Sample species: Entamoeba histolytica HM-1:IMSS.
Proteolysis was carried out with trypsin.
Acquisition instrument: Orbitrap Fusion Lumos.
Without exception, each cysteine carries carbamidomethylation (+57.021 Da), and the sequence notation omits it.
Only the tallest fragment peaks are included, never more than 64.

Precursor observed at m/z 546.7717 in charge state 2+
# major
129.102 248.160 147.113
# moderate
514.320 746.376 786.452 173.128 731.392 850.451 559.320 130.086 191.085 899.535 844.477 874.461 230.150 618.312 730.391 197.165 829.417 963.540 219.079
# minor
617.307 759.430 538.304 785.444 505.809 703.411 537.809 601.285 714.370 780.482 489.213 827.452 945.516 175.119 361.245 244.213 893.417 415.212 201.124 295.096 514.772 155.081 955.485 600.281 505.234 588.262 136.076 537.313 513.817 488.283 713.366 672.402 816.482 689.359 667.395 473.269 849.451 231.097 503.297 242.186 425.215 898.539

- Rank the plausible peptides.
  1. M(+15.99)ADSIANGAVK: 0.99

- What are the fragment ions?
  y1-H2O+ 129.102
y1+ 147.113
y6+ 559.320
y1-NH3+ 130.086
a2+ 191.085
y9+ 874.461
b2+ 219.079
y8+ 759.430
prec-CH4SO++ 514.772
b2-CH4SO+ 155.081
y5+ 488.283
y7+ 672.402
Probably co-isolated: KIM(+15.99)NNLITK (2+, m/z 545.82): b2+ 242.186, y2+ 248.160, y3+ 361.245, b5+ 617.307, b6+ 730.391, y7+ 849.451